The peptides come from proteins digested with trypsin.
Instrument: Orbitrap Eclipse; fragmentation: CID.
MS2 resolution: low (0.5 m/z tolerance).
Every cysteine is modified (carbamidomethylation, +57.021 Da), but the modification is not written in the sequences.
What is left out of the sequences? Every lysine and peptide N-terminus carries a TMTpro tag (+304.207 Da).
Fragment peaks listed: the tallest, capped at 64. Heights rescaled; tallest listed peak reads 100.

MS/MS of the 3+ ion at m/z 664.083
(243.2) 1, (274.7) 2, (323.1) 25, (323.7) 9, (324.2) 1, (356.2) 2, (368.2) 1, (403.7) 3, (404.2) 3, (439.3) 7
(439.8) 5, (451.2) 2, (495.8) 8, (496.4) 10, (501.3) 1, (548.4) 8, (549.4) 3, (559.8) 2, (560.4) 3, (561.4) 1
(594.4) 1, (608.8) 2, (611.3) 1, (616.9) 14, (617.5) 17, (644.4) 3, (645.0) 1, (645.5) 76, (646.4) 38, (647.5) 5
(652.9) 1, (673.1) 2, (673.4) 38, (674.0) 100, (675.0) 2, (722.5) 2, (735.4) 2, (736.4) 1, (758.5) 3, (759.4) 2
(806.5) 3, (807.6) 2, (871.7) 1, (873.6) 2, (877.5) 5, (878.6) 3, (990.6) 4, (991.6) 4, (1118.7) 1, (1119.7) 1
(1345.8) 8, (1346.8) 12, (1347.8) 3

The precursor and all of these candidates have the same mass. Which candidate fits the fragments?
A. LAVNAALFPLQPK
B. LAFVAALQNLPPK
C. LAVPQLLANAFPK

Answer: B, LAFVAALQNLPPK. Matches among the b and y ions: 4 for A, 13 for B and 3 for C.

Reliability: very high
Identified fragments: y3²⁺ = 323.1; b5²⁺ = 403.7; b6²⁺ = 439.3; b7²⁺ = 495.8; y2 = 548.4; y2 isotope = 549.4; b8²⁺ = 559.8; b9²⁺ = 616.9; y3 = 645.5; y3 isotope = 646.4; b10²⁺ = 673.4; b4 = 735.4; y4 = 758.5; y4 isotope = 759.4; b5 = 806.5; b5 isotope = 807.6; b6 = 877.5; b6 isotope = 878.6; b7 = 990.6; b8 = 1118.7; b10 = 1345.8